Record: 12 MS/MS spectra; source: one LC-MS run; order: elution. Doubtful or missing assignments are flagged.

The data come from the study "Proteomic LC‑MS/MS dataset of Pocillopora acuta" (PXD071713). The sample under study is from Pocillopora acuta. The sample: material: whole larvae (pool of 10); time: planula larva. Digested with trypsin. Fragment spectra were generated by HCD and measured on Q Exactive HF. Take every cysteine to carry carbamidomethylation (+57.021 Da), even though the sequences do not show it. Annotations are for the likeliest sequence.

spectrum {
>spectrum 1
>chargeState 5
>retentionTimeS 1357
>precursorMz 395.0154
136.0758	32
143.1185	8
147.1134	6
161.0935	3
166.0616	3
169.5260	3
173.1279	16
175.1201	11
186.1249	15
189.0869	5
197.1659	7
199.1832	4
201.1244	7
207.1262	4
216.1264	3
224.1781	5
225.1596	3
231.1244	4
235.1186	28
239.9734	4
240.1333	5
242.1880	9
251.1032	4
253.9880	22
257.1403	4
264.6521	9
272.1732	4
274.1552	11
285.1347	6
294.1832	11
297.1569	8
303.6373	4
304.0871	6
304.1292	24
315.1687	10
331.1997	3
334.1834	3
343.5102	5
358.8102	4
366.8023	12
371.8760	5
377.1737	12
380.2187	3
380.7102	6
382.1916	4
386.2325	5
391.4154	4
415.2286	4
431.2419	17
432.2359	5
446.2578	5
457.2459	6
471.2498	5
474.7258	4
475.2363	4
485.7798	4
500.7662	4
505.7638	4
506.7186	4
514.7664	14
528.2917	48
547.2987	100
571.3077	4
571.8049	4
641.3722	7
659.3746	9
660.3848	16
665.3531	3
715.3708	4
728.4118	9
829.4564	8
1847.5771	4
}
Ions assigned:
Imm-Y: 136.0758
y1: 147.1134
b2: 186.1249
y3(2+): 216.1264
b5(2+): 257.1403
y4(2+): 264.6521
y2: 294.1832
b3-H2O: 297.1569
b3: 315.1687
b9(3+): 343.5102
b7-H2O(2+): 380.7102
internal PHF: 382.1916
parent-NH3(5+): 391.4154
y7(2+): 415.2286
y3: 431.2419
b8(2+): 471.2498
b9-H2O(2+): 505.7638
b9(2+): 514.7664
y4: 528.2917
b10(2+): 571.3077
b10(2+) 13C: 571.8049
b6: 641.3722
b12(2+): 665.3531
y6: 728.4118
y7: 829.4564
Call: GKEPTKHYSITSIPHFK as its M+1 isotope [confident]
Explained intensity: 36%
Stretches of unproven order: G1-K2, P4-T5, H7-Y8

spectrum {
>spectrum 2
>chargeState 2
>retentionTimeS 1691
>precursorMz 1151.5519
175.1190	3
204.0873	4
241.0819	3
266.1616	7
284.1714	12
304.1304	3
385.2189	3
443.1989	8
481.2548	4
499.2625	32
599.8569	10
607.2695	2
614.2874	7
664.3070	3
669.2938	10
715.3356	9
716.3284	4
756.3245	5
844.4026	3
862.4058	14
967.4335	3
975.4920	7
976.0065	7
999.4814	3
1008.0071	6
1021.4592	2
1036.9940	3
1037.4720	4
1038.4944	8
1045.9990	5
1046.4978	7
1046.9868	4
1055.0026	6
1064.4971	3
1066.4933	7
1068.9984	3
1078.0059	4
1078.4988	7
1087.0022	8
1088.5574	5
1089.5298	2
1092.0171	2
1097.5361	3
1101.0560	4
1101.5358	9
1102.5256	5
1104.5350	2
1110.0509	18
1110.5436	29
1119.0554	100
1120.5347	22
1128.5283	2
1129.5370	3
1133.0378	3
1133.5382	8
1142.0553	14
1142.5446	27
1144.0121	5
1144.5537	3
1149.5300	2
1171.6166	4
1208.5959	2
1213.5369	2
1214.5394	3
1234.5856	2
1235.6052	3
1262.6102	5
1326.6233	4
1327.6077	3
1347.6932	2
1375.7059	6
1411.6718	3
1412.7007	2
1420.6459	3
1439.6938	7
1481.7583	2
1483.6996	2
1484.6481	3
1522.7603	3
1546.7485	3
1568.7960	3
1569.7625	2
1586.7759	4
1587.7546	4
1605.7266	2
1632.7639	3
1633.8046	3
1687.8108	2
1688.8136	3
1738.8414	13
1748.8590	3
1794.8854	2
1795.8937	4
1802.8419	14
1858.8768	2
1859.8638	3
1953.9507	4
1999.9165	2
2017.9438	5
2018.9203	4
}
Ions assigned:
y2-H2O: 266.1616
y2: 284.1714
y3: 385.2189
b4: 443.1989
y5-H2O: 481.2548
y5: 499.2625
b11(2+): 607.2695
y6: 614.2874
b6: 669.2938
y7: 715.3356
b7: 756.3245
b15(2+): 844.4026
y8: 862.4058
b9: 967.4335
y9: 975.4920
y18-CH4SO(2+): 976.0065
y18-NH3(2+): 999.4814
y18(2+): 1008.0071
a10: 1038.4944
b10: 1066.4933
b20-H2O(2+): 1068.9984
b20(2+): 1078.0059
b20(2+) 13C: 1078.4988
y10: 1088.5574
parent-CH4SO(2+): 1119.0554
parent-H2O(2+): 1142.0553
parent-NH3(2+): 1142.5446
b11-CH4SO: 1149.5300
y11-CH4SO: 1171.6166
b11: 1213.5369
b11 13C: 1214.5394
y11: 1235.6052
b12-CH4SO: 1262.6102
b12: 1326.6233
b13-CH4SO: 1375.7059
b13: 1439.6938
b14-CH4SO: 1522.7603
b14: 1586.7759
b15: 1687.8108
b15 13C: 1688.8136
b16-CH4SO: 1738.8414
b16: 1802.8419
y17: 1858.8768
b17: 1859.8638
b19-H2O: 1999.9165
b19: 2017.9438
Call: NGDRPESPNVM[Oxidation]IIFTDGGTHK as its M+1 isotope [confident]
Explained intensity: 61%
Stretches of unproven order: N1-D3, P5-E6, P8-N9

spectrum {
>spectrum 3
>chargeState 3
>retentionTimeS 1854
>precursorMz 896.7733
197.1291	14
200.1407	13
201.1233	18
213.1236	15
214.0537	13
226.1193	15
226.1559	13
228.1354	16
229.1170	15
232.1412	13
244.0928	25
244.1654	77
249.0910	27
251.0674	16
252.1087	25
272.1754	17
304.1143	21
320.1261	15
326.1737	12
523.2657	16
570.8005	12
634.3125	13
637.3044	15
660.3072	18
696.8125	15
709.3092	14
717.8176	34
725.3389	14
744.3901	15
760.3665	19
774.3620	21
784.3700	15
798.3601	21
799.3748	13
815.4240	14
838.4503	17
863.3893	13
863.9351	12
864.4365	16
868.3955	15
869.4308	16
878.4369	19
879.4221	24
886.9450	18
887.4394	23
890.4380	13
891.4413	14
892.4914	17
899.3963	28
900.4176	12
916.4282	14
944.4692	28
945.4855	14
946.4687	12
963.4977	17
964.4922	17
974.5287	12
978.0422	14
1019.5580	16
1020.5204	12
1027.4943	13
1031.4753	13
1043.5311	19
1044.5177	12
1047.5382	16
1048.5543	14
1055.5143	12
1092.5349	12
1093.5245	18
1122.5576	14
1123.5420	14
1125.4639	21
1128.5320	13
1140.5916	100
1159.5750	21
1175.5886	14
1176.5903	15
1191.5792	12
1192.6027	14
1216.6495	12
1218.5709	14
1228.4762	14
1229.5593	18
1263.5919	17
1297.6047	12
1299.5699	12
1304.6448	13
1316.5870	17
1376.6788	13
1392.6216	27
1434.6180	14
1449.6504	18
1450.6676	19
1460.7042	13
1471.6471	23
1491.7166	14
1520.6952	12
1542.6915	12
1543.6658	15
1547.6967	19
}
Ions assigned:
y2-H2O: 226.1559
y2: 244.1654
b2: 252.1087
b5: 523.2657
y11(2+): 570.8005
b6: 637.3044
b11(2+): 660.3072
b12-NH3(2+): 709.3092
b12(2+): 717.8176
y7: 744.3901
b13(2+): 774.3620
b7: 784.3700
y8: 815.4240
parent-H2O(3+): 890.4380
b8: 899.3963
y9: 944.4692
b9: 1027.4943
y10: 1043.5311
y11-H2O: 1122.5576
y11-NH3: 1123.5420
y11: 1140.5916
y21-NH3(2+): 1159.5750
b12: 1434.6180
b13: 1547.6967
Call: HNTGINFDKYEDIPVEATGQDVPK as its M+1 isotope [confident]
Explained intensity: 33%
Stretches of unproven order: H1-N2, T3-I5, Y10-E11, T18-V22, P23-K24

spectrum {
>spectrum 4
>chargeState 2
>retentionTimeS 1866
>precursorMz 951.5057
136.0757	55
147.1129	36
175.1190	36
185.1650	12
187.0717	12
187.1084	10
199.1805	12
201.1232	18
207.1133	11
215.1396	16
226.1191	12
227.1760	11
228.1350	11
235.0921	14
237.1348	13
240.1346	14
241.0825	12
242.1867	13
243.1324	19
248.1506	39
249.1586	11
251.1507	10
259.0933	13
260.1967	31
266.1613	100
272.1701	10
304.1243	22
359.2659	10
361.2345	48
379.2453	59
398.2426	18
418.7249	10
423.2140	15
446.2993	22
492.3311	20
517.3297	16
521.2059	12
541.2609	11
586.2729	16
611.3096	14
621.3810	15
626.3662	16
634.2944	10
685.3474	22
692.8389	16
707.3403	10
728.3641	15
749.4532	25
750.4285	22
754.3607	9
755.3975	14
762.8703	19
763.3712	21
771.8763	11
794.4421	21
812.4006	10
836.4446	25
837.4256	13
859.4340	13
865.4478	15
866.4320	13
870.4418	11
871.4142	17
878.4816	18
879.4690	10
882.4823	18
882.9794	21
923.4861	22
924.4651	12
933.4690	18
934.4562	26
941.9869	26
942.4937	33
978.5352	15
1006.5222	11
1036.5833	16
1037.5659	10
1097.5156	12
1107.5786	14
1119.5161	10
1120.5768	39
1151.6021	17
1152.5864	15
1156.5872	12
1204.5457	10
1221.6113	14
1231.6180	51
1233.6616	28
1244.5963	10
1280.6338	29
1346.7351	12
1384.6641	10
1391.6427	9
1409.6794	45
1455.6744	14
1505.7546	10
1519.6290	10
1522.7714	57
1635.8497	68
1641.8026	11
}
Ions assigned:
Imm-Y: 136.0757
y1: 147.1129
internal SV: 187.1084
internal II-CO: 199.1805
internal IE-CO: 215.1396
internal II: 227.1760
internal EE-H2O: 241.0825
y2-H2O: 242.1867
internal IE: 243.1324
b2-H2O: 248.1506
internal EE: 259.0933
y2: 260.1967
b2: 266.1613
y3: 359.2659
b3-H2O: 361.2345
b3: 379.2453
y4: 446.2993
b4: 492.3311
y5: 517.3297
b10(2+): 611.3096
b5: 621.3810
b11(2+): 692.8389
b12(2+): 728.3641
b6: 750.4285
b13-H2O(2+): 762.8703
b13-NH3(2+): 763.3712
b13(2+): 771.8763
y7: 794.4421
b14-H2O(2+): 812.4006
b7: 865.4478
y15(2+): 882.4823
y15(2+) 13C: 882.9794
y8: 923.4861
parent-H2O(2+): 941.9869
parent-NH3(2+): 942.4937
b8: 978.5352
y9: 1036.5833
b9: 1107.5786
y10: 1151.6021
b10: 1221.6113
y11: 1280.6338
b11: 1384.6641
y12-H2O: 1391.6427
y12: 1409.6794
y13-NH3: 1505.7546
y13: 1522.7714
y14: 1635.8497
b14: 1641.8026
Call: HKIIEEDIENYASVIK as its M+1 isotope [confident]
Explained intensity: 59%
Stretches of unproven order: none

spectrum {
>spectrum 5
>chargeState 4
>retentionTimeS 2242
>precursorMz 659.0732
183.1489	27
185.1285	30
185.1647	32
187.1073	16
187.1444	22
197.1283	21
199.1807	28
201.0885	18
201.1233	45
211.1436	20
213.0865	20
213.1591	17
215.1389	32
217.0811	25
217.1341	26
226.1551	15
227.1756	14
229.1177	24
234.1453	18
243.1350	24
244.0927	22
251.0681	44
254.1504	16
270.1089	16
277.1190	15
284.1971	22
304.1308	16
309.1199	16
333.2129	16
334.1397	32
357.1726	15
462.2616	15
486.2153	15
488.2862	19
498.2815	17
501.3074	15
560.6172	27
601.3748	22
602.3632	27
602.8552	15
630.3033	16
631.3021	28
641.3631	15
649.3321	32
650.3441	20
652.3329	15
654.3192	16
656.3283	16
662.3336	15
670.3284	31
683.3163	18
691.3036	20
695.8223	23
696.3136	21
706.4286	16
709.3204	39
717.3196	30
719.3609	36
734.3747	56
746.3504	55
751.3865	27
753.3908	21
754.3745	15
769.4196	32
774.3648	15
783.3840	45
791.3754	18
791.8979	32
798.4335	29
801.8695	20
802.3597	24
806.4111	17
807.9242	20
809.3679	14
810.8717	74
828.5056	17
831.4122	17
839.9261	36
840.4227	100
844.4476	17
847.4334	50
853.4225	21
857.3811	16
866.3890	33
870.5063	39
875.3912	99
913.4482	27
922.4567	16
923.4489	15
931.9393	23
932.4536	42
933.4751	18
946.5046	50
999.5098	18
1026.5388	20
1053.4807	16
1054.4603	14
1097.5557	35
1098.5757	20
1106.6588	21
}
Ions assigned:
b2: 185.1285
b3: 284.1971
y3: 333.2129
y4: 462.2616
y22(4+): 630.3033
y11(2+): 631.3021
parent-NH3(4+): 654.3192
y6: 662.3336
y12(2+): 695.8223
y13(2+): 746.3504
b7-H2O: 751.3865
b7: 769.4196
y7-NH3: 774.3648
y7: 791.3754
y14-H2O(2+): 801.8695
y14-NH3(2+): 802.3597
y14(2+): 810.8717
b15-H2O(2+): 847.4334
y15-H2O(2+): 866.3890
y15(2+): 875.3912
y16(2+): 931.9393
y18(2+): 1053.4807
Call: IAVLENELEETENRAEEAEESVK as its M+2 isotope [confident]
Explained intensity: 26%
Stretches of unproven order: L4-E5, N6-E7, N13-E16, A18-E19, S21-K23

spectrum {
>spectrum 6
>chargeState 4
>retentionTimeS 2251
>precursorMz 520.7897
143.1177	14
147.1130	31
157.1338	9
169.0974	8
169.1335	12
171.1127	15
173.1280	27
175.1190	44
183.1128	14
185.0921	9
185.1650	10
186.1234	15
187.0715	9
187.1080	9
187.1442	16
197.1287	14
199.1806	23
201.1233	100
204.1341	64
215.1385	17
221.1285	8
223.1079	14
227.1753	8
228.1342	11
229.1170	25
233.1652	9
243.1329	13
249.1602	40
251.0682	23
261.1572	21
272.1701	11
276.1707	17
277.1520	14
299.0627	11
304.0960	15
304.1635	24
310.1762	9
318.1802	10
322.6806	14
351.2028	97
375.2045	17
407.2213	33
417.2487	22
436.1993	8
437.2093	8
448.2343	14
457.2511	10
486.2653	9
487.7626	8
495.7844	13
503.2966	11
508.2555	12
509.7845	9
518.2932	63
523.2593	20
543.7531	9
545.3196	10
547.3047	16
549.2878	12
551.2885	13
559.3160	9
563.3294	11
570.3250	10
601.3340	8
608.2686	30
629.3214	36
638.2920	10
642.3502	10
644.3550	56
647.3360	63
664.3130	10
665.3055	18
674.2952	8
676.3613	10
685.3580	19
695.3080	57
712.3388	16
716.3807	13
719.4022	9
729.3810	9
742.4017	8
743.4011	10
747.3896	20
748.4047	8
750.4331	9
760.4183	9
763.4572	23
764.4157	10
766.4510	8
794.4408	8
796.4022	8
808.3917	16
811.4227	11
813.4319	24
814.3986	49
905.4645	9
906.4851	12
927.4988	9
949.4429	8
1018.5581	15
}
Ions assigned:
y1: 175.1190
b3-H2O(2+): 186.1234
b2: 276.1707
y2: 304.1635
y3: 417.2487
b4-H2O: 486.2653
b9(2+): 509.7845
y4: 518.2932
b10(2+): 559.3160
b11-NH3(2+): 601.3340
y5-H2O: 629.3214
y5: 647.3360
y6-H2O: 742.4017
y6-NH3: 743.4011
y6: 760.4183
b8: 905.4645
b9: 1018.5581
Call: FKIDKDTGLVTTLETLER as its M+1 isotope [confident]
Explained intensity: 20%
Stretches of unproven order: F1-K2, I3-G8

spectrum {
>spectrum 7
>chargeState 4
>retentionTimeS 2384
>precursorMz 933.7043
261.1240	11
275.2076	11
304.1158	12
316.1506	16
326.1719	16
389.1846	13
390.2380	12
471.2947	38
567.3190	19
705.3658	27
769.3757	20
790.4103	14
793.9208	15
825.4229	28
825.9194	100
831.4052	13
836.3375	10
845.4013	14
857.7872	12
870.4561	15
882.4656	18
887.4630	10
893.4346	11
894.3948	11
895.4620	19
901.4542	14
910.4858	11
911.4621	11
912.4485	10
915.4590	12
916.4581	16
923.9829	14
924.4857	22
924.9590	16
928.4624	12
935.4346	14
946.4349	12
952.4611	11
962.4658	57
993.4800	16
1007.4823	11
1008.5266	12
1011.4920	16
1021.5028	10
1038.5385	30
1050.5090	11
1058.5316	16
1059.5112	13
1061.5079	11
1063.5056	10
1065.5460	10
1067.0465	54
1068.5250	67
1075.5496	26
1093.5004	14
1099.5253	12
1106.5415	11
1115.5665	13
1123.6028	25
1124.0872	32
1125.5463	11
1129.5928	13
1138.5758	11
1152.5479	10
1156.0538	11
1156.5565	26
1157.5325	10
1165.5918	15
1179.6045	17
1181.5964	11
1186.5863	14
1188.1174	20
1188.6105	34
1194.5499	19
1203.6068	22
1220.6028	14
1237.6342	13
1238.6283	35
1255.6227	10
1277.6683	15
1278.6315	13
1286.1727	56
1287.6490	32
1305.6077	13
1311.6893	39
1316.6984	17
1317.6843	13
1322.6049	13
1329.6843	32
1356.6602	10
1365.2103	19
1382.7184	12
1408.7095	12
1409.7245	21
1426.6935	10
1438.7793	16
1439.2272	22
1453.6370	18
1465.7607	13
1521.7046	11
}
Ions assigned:
y2: 275.2076
b3: 316.1506
internal PVE: 326.1719
y4: 567.3190
y6: 769.3757
y23(3+): 825.4229
b8-H2O: 836.3375
y24(3+): 857.7872
y7: 882.4656
y16-H2O(2+): 895.4620
y26(3+): 910.4858
y17-H2O(2+): 923.9829
y17-NH3(2+): 924.4857
y8-H2O: 993.4800
y8: 1011.4920
y19(2+): 1038.5385
y9-H2O: 1050.5090
y20-NH3(2+): 1058.5316
y20(2+): 1067.0465
y9: 1068.5250
y21(2+): 1123.6028
y22-NH3(2+): 1179.6045
y10: 1181.5964
y22(2+): 1188.1174
y22(2+) 13C: 1188.6105
y11-H2O: 1220.6028
y23(2+): 1237.6342
y11: 1238.6283
y24-NH3(2+): 1277.6683
y24(2+): 1286.1727
y25(2+): 1329.6843
y26(2+): 1365.2103
y13: 1465.7607
Call: SDICGTGYFASPVELGPNGVKDNLGIGELSDYEKK as its M+2 isotope [confident]
Explained intensity: 39%
Stretches of unproven order: S1-I3, C4-F9, P17-D22, N23-L24, S30-D31, Y32-E33

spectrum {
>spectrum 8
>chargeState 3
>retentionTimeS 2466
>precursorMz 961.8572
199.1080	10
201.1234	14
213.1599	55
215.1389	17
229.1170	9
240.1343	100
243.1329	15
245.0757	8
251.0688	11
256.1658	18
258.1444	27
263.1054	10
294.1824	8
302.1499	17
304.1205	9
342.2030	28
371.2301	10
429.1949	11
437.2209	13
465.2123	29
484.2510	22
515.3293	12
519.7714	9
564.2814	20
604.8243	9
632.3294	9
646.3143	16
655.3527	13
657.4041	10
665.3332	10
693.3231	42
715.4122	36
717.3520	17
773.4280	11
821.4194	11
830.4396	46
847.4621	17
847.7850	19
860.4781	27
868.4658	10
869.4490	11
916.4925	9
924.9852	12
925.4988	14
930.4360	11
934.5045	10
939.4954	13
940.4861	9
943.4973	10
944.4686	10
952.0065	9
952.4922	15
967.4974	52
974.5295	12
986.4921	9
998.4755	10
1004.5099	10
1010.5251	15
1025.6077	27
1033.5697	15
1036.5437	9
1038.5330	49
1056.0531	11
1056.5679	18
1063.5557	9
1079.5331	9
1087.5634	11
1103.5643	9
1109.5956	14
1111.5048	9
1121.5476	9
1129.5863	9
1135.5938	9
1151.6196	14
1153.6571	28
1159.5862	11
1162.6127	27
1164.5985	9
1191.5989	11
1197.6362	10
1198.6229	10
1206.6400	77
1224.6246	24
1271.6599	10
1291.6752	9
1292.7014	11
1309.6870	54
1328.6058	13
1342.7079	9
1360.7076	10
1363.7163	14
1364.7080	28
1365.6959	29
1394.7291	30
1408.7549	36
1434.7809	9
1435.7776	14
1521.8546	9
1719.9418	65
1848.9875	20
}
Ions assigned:
internal PT: 199.1080
internal VT: 201.1234
b2: 213.1599
internal TI: 215.1389
internal VE: 229.1170
internal EK-H2O: 240.1343
internal LE: 243.1329
internal EK: 258.1444
internal PGF: 302.1499
b3: 342.2030
internal LEK: 371.2301
internal PGFY: 465.2123
y8(2+): 484.2510
y4: 515.3293
y9(2+): 519.7714
internal PGFYV: 564.2814
y11(2+): 604.8243
y12(2+): 655.3527
internal PGFYVE: 693.3231
y6: 715.4122
y7: 830.4396
y23(3+): 847.4621
y16(2+): 860.4781
b8-H2O: 916.4925
y17(2+): 924.9852
b8: 934.5045
y8: 967.4974
y18(2+): 974.5295
b9: 1033.5697
y9: 1038.5330
y19(2+): 1056.0531
y20(2+): 1129.5863
y10: 1151.6196
b10: 1162.6127
y11-NH3: 1191.5989
y22-H2O(2+): 1197.6362
y22(2+): 1206.6400
y12-H2O: 1291.6752
y12: 1309.6870
b12-H2O: 1342.7079
b12: 1360.7076
y13: 1408.7549
y14: 1521.8546
y16: 1719.9418
y17: 1848.9875
Call: VLEKPGFYVEPTIVTGLAHDAEIVQR as its M+2 isotope [confident]
Explained intensity: 61%
Stretches of unproven order: V1-L2, P5-G6, P11-T12, A21-E22, I23-R26

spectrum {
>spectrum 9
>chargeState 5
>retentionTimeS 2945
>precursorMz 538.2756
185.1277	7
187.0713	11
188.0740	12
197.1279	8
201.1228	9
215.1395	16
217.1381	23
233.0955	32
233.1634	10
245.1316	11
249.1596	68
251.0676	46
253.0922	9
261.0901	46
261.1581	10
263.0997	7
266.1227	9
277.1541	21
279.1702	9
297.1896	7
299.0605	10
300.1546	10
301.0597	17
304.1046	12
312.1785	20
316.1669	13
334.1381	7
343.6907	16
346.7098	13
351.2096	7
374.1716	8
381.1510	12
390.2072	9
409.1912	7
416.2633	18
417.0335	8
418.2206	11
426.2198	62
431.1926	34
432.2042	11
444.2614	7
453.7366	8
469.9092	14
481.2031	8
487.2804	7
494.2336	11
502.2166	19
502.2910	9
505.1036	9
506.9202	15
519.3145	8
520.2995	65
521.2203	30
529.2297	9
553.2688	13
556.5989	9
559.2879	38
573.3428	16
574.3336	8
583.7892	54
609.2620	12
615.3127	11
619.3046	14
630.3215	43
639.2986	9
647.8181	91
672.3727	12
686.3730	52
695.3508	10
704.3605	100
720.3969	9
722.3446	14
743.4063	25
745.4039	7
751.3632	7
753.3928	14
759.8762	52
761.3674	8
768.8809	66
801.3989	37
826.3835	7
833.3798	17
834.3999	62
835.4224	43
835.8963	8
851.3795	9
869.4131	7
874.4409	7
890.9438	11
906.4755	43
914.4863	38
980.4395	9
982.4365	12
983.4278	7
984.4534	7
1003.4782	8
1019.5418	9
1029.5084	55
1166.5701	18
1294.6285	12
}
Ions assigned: no assignments
Call: unidentified

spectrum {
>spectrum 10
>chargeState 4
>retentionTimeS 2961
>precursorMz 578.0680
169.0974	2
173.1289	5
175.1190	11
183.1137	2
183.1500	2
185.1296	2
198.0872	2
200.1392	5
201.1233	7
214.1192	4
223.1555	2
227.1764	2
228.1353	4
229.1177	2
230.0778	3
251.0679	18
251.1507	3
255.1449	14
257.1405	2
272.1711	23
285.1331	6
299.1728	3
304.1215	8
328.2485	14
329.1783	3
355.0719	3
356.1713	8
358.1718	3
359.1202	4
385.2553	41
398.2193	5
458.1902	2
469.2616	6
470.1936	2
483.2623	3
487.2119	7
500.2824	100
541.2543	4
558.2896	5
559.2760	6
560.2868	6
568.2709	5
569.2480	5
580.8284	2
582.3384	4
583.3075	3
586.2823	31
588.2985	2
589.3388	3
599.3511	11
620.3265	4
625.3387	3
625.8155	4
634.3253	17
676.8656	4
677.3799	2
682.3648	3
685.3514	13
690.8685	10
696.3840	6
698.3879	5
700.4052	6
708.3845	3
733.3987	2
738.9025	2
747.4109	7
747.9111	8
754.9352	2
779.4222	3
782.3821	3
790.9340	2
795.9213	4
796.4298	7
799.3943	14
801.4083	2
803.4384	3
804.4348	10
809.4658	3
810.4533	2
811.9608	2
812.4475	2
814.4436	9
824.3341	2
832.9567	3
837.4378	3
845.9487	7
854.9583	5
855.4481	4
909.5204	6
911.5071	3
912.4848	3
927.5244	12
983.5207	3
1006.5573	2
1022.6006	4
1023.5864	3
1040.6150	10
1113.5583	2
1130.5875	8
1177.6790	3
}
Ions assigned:
y1: 175.1190
a2: 201.1233
y4-NH3(2+): 228.1353
b2: 229.1177
y2-NH3: 255.1449
y2: 272.1711
y3: 385.2553
y5-H2O: 582.3384
b13-H2O(2+): 696.3840
b8-H2O: 837.4378
b16-H2O(2+): 845.9487
b16(2+): 854.9583
b8: 855.4481
Call: IDEVLVDAADVLRDAIQSIPR as its M+1 isotope [tentative]

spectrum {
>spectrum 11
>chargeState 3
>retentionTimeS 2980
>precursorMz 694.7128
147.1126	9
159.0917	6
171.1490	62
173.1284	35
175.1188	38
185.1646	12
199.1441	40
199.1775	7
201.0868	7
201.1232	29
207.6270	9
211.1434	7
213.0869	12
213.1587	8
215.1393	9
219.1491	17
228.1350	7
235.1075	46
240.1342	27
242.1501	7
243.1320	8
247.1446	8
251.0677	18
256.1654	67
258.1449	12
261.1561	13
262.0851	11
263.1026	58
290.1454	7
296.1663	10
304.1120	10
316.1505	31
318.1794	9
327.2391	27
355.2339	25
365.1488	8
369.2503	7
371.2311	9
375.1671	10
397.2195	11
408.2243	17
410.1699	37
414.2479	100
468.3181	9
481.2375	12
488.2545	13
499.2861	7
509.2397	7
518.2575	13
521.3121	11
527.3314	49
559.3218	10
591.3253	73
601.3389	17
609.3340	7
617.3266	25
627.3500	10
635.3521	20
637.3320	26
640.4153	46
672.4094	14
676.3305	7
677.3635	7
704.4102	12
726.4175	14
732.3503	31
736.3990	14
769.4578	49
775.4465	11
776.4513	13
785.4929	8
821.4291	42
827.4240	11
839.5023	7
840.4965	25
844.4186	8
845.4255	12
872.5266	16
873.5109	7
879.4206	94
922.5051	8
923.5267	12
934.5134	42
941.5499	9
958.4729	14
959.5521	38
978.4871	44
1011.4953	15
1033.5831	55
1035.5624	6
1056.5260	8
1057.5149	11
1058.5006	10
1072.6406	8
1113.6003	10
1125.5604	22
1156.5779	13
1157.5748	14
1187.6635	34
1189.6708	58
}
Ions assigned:
y1: 175.1188
y4(2+): 207.6270
b3-H2O: 240.1342
b3: 258.1449
b4: 371.2311
y4-NH3: 397.2195
y4: 414.2479
b5: 499.2861
y5: 527.3314
b6-H2O: 609.3340
b6: 627.3500
y6: 640.4153
b7: 726.4175
y7: 769.4578
b8: 839.5023
y8: 840.4965
y9-H2O: 923.5267
y9: 941.5499
y11: 1113.6003
Call: ASVLQQVLEGDTAELLPAAR as its M+1 isotope [confident]
Explained intensity: 22%
Stretches of unproven order: A1-V3, G10-D11, P17-A19

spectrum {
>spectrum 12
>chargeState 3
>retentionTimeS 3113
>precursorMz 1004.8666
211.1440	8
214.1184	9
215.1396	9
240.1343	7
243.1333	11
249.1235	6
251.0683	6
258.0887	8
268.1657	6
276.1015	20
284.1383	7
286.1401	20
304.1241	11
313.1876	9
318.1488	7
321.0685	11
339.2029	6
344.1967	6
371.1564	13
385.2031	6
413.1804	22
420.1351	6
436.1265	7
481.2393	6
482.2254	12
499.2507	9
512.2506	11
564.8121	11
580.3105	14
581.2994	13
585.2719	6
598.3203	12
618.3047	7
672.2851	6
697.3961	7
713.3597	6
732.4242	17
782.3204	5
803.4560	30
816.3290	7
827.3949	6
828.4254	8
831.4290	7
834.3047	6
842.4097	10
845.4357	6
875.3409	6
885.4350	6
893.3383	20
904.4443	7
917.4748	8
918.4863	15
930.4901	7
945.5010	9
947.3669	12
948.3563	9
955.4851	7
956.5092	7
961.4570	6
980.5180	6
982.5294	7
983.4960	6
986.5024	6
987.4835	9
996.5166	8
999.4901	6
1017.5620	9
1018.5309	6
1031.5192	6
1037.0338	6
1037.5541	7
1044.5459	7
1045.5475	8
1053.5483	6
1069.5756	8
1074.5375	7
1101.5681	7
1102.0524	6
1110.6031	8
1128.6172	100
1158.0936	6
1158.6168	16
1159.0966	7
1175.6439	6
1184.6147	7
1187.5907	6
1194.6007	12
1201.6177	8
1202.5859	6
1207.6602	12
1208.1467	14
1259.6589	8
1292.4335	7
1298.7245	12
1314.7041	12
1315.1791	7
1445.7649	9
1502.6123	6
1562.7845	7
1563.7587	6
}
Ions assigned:
internal GIP: 268.1657
b3: 286.1401
internal VVN: 313.1876
internal IM[Oxidation]G: 318.1488
b4: 385.2031
b5-H2O: 481.2393
b5-NH3: 482.2254
b5: 499.2507
y10(2+): 564.8121
b6-H2O: 580.3105
b6-NH3: 581.2994
b6: 598.3203
b7: 697.3961
y6: 732.4242
y7: 803.4560
y15-H2O(2+): 828.4254
y8: 918.4863
y18(2+): 980.5180
y19(2+): 1037.0338
y20(2+): 1101.5681
y10-H2O: 1110.6031
y10: 1128.6172
y21(2+): 1158.0936
y22-CH4SO(2+): 1175.6439
y22(2+): 1207.6602
y12: 1298.7245
y13: 1445.7649
Call: EGVVNVVLELTGQDIM[Oxidation]GIPLDAPLTHHK as its M+1 isotope [fairly confident]; alternatively EGVVNVVLELTGQ[Deamidated]DIM[Oxidation]GIPLDAPLTHHK [doubtful]
Either deamidation, or the instrument picked a heavier isotope.
Explained intensity: 39%
Stretches of unproven order: E1-V3, T11-I15, G17-I18, P19-L20, P23-K28